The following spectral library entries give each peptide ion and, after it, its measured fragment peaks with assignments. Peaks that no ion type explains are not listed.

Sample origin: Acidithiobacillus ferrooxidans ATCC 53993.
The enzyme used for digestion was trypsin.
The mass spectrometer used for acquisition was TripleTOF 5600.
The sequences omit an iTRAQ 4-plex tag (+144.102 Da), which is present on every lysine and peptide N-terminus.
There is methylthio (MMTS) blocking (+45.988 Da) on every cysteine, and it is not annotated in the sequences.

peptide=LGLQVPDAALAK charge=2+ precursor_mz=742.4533
* mz=145.110 int=0.21 [whole tag]
* mz=291.216 int=0.40 [y1]
* mz=362.246 int=0.44 [y2]
* mz=400.301 int=0.21 [a3]
* mz=428.300 int=0.43 [b3]
* mz=475.336 int=0.25 [y3]
* mz=556.359 int=1.00 [b4]
* mz=829.485 int=0.94 [y7]
Posterior probability: 99%